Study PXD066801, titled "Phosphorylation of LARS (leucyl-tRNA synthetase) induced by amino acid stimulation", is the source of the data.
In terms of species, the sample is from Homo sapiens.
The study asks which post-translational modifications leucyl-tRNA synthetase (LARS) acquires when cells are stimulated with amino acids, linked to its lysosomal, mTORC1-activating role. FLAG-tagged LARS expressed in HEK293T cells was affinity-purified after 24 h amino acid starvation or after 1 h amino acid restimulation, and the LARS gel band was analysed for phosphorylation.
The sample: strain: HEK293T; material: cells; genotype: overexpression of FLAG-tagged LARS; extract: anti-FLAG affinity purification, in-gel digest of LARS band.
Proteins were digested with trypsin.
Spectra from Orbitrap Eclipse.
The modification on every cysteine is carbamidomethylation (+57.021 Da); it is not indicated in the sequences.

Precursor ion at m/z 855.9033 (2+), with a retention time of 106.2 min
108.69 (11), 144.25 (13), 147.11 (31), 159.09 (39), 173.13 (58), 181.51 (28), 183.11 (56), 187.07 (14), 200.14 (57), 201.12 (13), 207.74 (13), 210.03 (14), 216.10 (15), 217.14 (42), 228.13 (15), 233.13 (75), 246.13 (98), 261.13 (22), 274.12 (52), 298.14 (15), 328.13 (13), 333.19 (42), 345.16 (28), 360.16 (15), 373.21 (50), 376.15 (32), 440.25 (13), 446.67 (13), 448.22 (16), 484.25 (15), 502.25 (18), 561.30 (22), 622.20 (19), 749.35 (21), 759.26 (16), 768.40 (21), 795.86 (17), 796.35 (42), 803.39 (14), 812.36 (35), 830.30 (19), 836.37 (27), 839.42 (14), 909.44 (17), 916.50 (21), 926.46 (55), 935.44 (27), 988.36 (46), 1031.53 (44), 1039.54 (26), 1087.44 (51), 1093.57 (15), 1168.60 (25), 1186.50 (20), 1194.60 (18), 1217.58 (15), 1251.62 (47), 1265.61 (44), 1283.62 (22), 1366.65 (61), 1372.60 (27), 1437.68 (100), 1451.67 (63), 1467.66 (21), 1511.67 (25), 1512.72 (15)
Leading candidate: CLADGYDLEILDGTR (confidence 99%)
Chemical formula: C72H115N19O27S | Intensity explained: 26% | Cleavages seen: 8 of 14 | Protein match: Double-stranded RNA-specific adenosine deaminase (ADAR, P55265) | Residues: 1129-1143 | Organism: Homo sapiens | Precursor neutral mass: 1709.792 Da
Peak assignments:
333.19 → y3 +GTR
448.22 → y4 +D
561.30 → y5 +L
1031.53 → y9
1194.60 → y10 +Y
1251.62 → y11 +G
1366.65 → y12 +D
1437.68 → y13 +A
274.12 → b2 +CL
345.16 → b3 +A
246.13 → a2